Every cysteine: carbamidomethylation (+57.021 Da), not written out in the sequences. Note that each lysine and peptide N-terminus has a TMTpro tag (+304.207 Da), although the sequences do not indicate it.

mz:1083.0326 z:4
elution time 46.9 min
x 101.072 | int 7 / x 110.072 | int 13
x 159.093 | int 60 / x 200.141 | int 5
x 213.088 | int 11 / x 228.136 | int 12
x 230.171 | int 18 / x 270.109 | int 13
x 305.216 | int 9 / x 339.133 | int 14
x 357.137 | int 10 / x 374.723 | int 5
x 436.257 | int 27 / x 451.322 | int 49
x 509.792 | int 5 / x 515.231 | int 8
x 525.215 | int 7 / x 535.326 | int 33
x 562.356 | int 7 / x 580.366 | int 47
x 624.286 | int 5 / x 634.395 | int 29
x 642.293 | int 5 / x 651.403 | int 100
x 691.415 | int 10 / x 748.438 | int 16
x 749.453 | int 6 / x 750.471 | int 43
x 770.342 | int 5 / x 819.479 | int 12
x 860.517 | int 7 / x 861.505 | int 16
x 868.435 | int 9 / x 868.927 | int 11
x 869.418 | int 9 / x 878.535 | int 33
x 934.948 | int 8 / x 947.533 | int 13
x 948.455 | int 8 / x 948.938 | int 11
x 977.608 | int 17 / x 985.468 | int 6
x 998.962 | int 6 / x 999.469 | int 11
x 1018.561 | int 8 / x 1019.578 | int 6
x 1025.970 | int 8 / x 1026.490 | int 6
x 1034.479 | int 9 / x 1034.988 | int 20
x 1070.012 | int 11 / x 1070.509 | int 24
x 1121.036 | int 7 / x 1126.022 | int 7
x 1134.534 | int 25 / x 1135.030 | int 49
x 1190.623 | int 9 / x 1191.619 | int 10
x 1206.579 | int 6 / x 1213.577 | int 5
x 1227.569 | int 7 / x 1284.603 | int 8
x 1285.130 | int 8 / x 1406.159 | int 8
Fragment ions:
  451.322 y1
  580.366 y2
  651.403 y3
  750.471 y4
  878.535 y5
  977.608 y6
  1213.577 y31+++
  436.257 b1
  535.326 b2
  634.395 b3
  691.415 b4
  748.438 b5
  819.479 b6
  947.533 b7
  1018.561 b8
  1190.623 b10
  868.435 b15++
  948.455 b16++
  998.962 b17++
  1034.479 b18++
  1070.012 b19++
  1134.534 b20++
  1227.569 b21++
  562.356 y2-H2O
  860.517 y5-H2O
  861.505 y5-NH3
  1025.970 b18-NH3++
  1126.022 b20-NH3++
  200.141 int VQ-CO
  213.088 int DP
  228.136 int VQ
  270.109 int PDG
  642.293 int PDGSWV
  101.072 imm Q
  110.072 imm H
  159.093 imm W
  305.216 intact tag
  999.469 b17++ isotope
  1034.988 b18++ isotope
  1070.509 b19++ isotope
  1135.030 b20++ isotope
  1191.619 b10 isotope
Possible peptides:
* MVVGGAQAGDSGTYHCTAAEWIQDPDGSWVQVAEK 99%
PTMs: only the fixed ones; Elemental formula: C176[13C]14H288N46[15N]4O61S2; Precursor error: +5.8 ppm; Matched intensity: 82%; Backbone bonds with an ion: 22 of 34; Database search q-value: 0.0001; Protein: Immunoglobulin superfamily member 8 (Igsf8, Q8R366); Location: 253-287

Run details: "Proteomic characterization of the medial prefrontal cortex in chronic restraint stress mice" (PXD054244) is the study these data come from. The sample is from Mus musculus. Recorded for this sample: material: medial prefrontal cortex. Peptides were produced with trypsin as the protease. The instrument in this experiment was Orbitrap Fusion Lumos.